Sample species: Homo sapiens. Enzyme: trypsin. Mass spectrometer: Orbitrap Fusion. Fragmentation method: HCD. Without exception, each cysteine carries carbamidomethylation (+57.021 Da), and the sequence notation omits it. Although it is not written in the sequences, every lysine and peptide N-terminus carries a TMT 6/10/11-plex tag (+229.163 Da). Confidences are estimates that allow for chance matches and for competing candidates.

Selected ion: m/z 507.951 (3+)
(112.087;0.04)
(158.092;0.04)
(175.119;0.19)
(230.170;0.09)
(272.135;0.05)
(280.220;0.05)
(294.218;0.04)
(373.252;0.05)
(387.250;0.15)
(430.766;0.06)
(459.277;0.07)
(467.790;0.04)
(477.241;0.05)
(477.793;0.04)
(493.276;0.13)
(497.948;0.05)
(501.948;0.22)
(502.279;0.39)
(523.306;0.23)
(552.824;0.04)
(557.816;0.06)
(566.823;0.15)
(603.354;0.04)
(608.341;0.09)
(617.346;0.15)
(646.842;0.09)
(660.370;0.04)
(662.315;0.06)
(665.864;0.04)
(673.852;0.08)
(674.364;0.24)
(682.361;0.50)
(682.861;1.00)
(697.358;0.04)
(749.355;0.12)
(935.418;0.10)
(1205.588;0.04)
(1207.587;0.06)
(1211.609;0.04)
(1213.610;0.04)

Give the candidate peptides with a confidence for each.
  KGESGQSTNR	confident, 99%

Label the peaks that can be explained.
502.279: prec-NH3³⁺; 674.364: b9²⁺; 523.306: b6²⁺; 501.948: prec-H2O³⁺; 175.119: y1; 617.346: b8²⁺; 566.823: b7²⁺; 387.250: b3²⁺; 749.355: y7; 935.418: y9; 230.170: intact tag; 608.341: b8-H2O²⁺; 459.277: b5²⁺; 430.766: b4²⁺; 557.816: b7-H2O²⁺; 662.315: y6; 272.135: y2-NH3; 477.241: y4; 158.092: y1-NH3; 294.218: b1²⁺; 112.087: R-NH3 immonium

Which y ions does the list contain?
y1, y4, y6, y7 and y9.

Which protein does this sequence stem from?
Semenogelin-1 (SEMG1, P04279), residues 404 to 413.

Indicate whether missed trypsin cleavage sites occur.
Missed cleavages: 1; C-terminal to K1.